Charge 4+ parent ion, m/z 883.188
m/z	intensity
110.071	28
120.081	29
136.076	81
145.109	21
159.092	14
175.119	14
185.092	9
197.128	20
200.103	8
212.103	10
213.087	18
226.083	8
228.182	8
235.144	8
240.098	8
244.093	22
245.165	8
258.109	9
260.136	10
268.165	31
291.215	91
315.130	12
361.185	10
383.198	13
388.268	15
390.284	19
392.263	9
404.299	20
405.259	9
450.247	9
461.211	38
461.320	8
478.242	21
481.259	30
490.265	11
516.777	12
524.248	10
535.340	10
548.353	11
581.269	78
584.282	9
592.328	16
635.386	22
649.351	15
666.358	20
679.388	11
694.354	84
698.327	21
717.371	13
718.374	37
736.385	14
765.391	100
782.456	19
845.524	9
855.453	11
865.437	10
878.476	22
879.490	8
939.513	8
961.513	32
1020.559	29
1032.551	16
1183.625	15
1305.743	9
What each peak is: 291.215 [y1+], 390.284 [y2+], 461.320 [y3+], 548.353 [y4+], 635.386 [y5+], 782.456 [y6+], 1020.559 [y8+], 1183.625 [y9+], 260.136 [b1+], 361.185 [b2+], 524.248 [b3+], 581.269 [b4+], 694.354 [b5+], 765.391 [b6+], 878.476 [b7+], 961.513 [b8-H2O+], 1032.551 [b9-H2O+], 666.358 [a5+], 200.103 [int(AQ)], 226.083 [int(NE-H2O)], 240.098 [int(QE-H2O)], 244.093 [int(NE)], 258.109 [int(QE)], 315.130 [int(NEA)], 110.071 [H immonium], 120.081 [F immonium], 136.076 [Y immonium], 145.109 [intact tag]
Rank 1: (itraq4)-DTYGIALTAYVNEAQEQTSFYHTFSSAVK(itraq4) (confident, 99%)
Matched intensity: 61%
Protein: Ecto-ADP-ribosyltransferase 3 (Art3, Q8R2G4)
Residues: 92-120
Neutral mass: 3528.723 Da

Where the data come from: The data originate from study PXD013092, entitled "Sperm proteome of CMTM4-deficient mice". The sample was obtained from Mus musculus. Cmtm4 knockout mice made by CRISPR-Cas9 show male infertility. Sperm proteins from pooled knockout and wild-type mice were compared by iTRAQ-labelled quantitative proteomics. The sample was digested using trypsin. MS instrument: Q Exactive.